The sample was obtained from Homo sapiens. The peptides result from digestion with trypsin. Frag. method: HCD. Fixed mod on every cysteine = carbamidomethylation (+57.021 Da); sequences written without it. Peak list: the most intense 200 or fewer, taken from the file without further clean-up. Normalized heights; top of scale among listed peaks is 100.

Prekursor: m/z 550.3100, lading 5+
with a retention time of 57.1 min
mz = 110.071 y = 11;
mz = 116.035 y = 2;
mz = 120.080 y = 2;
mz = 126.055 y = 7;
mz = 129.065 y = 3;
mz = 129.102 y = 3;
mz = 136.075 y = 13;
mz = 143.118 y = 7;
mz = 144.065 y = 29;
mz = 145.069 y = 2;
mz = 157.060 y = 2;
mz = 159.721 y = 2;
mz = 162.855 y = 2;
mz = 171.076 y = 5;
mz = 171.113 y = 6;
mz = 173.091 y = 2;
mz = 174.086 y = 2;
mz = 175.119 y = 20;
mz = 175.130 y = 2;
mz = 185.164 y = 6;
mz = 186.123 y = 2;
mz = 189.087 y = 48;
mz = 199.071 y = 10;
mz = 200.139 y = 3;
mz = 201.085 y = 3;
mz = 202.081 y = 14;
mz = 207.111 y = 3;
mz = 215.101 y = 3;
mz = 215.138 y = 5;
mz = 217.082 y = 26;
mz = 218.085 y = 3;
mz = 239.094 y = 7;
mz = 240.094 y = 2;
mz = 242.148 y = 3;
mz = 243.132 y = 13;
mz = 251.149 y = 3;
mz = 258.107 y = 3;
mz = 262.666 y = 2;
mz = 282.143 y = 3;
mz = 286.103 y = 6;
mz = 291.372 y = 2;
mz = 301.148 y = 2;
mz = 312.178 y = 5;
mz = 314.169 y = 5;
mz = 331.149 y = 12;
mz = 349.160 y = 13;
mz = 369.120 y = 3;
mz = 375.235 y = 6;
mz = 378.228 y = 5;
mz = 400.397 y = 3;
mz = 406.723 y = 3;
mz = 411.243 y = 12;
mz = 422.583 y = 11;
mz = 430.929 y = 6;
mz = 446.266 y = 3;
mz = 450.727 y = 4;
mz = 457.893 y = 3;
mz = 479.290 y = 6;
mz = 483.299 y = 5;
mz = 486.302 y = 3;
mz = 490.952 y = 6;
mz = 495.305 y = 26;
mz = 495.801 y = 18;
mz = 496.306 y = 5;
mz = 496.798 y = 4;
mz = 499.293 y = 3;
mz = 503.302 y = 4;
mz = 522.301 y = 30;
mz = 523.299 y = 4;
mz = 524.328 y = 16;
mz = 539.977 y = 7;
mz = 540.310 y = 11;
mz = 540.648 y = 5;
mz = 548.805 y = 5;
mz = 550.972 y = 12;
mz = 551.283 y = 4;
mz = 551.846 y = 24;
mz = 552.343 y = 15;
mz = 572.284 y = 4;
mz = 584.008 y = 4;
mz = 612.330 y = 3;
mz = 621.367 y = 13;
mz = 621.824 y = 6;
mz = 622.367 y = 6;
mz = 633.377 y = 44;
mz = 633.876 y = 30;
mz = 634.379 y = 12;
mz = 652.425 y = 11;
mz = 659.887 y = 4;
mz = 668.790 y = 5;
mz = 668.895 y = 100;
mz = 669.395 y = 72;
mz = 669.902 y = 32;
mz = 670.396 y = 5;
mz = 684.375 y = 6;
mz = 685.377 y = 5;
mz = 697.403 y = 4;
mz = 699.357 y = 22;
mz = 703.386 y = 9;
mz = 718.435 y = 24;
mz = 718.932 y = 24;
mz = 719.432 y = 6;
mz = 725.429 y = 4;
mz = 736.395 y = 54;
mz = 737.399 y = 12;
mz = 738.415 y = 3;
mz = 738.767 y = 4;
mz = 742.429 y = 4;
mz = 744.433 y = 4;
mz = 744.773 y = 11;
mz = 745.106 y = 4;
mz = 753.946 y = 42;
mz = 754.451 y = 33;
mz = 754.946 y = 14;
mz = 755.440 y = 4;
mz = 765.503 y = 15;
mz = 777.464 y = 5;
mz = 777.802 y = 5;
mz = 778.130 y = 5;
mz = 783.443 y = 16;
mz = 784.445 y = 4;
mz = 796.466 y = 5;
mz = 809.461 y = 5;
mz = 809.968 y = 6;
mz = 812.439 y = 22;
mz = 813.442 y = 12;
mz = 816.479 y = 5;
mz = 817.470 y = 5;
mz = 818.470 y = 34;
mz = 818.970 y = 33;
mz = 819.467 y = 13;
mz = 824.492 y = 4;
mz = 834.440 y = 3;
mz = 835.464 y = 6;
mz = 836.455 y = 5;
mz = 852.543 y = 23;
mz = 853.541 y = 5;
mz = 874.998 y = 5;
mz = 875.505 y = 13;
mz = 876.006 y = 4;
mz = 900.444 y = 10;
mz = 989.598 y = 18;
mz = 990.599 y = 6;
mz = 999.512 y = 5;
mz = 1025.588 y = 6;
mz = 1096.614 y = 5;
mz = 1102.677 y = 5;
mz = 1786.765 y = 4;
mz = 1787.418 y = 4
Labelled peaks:
175.119	y(1) +R
312.178	y(2) +H
411.243	y(3) +V
524.328	y(4) +I
262.666	y(4)(2+)
652.425	y(5) +K
765.503	y(6) +L
852.543	y(7) +S
989.598	y(8) +H
495.305	y(8)(2+)
1102.677	y(9) +L
633.377	y(10)(2+) +Y
422.583	y(10)(3+)
668.895	y(11)(2+) +A
446.266	y(11)(3+)
718.435	y(12)(2+) +V
479.290	y(12)(3+)
753.946	y(13)(2+) +A
818.470	y(14)(2+) +E
874.998	y(15)(2+) +L
744.433	y(19)(3+)
777.464	y(20)(3+) +V
217.082	b(2) +DT
900.444	b(8)
450.727	b(8)(2+)
999.512	b(9) +V
486.302	y(8)-H2O(2+)
659.887	y(11)-H2O(2+)
809.461	y(14)-H2O(2+)
199.071	b(2)-H2O
286.103	b(3)-H2O
612.330	b(11)-H2O(2+)
189.087	a(2)
143.118	int(AV-CO)
171.113	int(AV)
173.091	int(EA-CO)
174.086	int(SN-CO)
201.085	int(EA)
202.081	int(SN)
215.138	int(LE-CO)
242.148	int(AVA)
243.132	int(LE)
251.149	int(LH)
301.148	int(SNV)
314.169	int(LEA)
483.299	int(VVRQ)
110.071	imm H
136.075	imm Y
218.085	b(2) M+1
495.801	y(8)(2+) M+1
496.306	y(8)(2+) M+2
633.876	y(10)(2+) M+1
634.379	y(10)(2+) M+2
669.395	y(11)(2+) M+1
669.902	y(11)(2+) M+2
718.932	y(12)(2+) M+1
719.432	y(12)(2+) M+2
754.451	y(13)(2+) M+1
754.946	y(13)(2+) M+2
777.802	y(20)(3+) M+1
778.130	y(20)(3+) M+2
809.968	y(14)-H2O(2+) M+1
818.970	y(14)(2+) M+1
819.467	y(14)(2+) M+2
853.541	y(7) M+1
990.599	y(8) M+1
Candidates:
1. DTSNVVRQVLEAVAYLHSLKIVHR	99%
Modifications: none; Explained intensity: 62%; Bond coverage: 19 of 23; From protein: CaM kinase-like vesicle-associated protein (CAMKV, Q8NCB2); Species: Homo sapiens; Measured neutral mass: 2746.514 Da; Stretches of unproven order: D1-T2, S3-N4, V6-Q8
Further peaks fit a co-eluting peptide: HPNILQLVDVFVTR (3+, m/z 550.98): b(3) 349.160, y(3) 375.235, y(4) 522.301, y(5) 621.367, b(6) 703.386, y(6) 736.395, y(7) 835.464